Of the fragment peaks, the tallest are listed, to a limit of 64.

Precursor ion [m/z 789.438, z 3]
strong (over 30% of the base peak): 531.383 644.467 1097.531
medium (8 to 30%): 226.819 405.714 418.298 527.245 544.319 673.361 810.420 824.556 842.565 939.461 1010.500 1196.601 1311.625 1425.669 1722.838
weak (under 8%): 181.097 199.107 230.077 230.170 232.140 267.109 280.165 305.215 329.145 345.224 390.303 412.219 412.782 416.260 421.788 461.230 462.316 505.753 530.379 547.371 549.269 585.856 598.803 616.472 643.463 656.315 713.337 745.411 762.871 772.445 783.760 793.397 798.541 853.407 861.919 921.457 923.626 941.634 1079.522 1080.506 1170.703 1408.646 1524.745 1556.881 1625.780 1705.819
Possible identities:
1. [TMTpro]-ILIPTVNDVSAEHEQALGR (firm, 99%)
Modifications: a TMTpro tag on the N-terminus; Explained intensity: 91%; Bond coverage: 17 of 18; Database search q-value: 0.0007; Observed mass: 2365.292 Da; Termini: one end was not made by the enzyme
Ion assignments:
644.467 b3+
531.383 b2+
1097.531 y10+
418.298 b1+
810.420 y7+
1425.669 y13+
527.245 int PTVND
673.361 y6+
842.565 b5+
1010.500 y9+
939.461 y8+
1722.838 y16+
544.319 y5+
1196.601 y11+
824.556 b5-H2O+
405.714 y7++
1311.625 y12+
549.269 y10++
598.803 y11++
181.097 int PT-H2O
616.472 a3+
1170.703 b8+
412.219 int PTVN
329.145 int VND
416.260 y4+
232.140 y2+
199.107 int PT
390.303 a1+
1079.522 y10-H2O+
861.919 y16++
941.634 b6+
230.077 int ND
783.760 precursor-NH3+++
505.753 y9++
713.337 y13++
1524.745 y14+
461.230 y8-H2O++
656.315 y12++
305.215 intact tag
345.224 y3+
1080.506 y10-NH3+
1625.780 y15+
1408.646 y13-NH3+
793.397 y7-NH3+
762.871 y14++
921.457 y8-H2O+
1705.819 y16-NH3+
267.109 int EH
853.407 y16-NH3++
923.626 b6-H2O+
1556.881 b12+

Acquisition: Digestion enzyme: trypsin. Instrument for these spectra: Orbitrap Fusion Lumos.